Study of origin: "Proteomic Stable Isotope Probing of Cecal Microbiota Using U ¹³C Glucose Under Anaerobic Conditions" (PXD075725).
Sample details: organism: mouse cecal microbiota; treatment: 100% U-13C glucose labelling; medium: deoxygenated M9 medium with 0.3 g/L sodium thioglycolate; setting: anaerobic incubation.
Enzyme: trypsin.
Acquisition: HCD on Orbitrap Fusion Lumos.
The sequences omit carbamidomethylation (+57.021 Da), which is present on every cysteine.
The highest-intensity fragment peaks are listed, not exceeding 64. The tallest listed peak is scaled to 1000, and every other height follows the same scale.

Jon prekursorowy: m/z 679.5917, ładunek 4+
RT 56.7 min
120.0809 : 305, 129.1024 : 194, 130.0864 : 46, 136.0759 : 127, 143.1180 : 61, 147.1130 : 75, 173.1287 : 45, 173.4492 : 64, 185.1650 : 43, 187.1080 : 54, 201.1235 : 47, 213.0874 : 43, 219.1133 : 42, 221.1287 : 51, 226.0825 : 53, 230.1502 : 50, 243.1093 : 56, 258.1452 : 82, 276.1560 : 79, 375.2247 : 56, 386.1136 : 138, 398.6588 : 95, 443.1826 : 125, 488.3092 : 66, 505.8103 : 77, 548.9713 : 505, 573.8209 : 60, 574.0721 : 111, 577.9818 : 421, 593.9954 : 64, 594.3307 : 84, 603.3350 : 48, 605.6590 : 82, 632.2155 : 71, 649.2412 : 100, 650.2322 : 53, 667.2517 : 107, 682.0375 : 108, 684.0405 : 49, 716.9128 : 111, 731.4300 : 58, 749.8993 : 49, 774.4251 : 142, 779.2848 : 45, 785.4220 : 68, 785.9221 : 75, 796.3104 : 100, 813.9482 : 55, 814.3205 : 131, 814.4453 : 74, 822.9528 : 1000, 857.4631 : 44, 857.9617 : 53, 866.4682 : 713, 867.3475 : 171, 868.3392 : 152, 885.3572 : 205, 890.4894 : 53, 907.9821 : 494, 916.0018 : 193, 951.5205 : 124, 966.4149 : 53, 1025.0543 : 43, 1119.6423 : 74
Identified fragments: none
Possible peptides: unassigned
Measured neutral mass: 2714.338 Da